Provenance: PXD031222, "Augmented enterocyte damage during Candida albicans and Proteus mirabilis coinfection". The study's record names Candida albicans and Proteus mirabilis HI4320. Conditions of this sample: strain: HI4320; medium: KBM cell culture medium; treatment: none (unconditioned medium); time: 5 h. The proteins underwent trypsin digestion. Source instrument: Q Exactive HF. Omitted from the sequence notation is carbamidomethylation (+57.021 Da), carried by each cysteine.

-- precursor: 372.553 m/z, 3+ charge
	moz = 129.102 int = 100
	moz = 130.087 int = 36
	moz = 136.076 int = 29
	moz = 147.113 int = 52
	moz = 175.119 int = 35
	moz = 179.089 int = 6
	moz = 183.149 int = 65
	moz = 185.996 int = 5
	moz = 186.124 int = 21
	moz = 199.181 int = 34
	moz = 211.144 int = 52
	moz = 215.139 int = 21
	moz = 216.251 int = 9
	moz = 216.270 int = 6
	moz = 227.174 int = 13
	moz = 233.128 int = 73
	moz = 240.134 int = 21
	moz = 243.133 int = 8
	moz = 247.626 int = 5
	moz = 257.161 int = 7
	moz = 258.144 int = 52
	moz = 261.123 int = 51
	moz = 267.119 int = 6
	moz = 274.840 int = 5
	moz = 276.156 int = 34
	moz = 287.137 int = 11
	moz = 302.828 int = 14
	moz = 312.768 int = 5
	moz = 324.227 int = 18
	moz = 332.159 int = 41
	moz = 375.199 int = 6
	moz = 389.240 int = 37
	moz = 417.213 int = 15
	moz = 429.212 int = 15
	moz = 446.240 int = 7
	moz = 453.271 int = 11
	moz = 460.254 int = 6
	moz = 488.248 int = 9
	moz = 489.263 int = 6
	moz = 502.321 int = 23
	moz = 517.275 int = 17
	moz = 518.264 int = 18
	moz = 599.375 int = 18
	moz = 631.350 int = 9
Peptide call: GKPYAPLLEK (prob. 0.99)
Modifications: none | Molecular formula: C53H86N12O14 | Theoretical neutral mass: 1114.6386 Da | Share of listed intensity explained: 50% | Neutral mass: 1114.637 Da | Residues the ladder does not order: G1-K2, P3-Y4
Labelled peaks: 147.113: y1; 276.156: y2; 389.240: y3; 502.321: y4; 599.375: y5; 186.124: b2; 446.240: b4; 517.275: b5; 129.102: y1-18; 130.087: y1-17; 258.144: y2-18; 429.212: b4-17; 324.227: internal-PLL; 332.159: internal-PYA; 453.271: internal-PLLE; 460.254: internal-KPYA; 136.076: imm. Y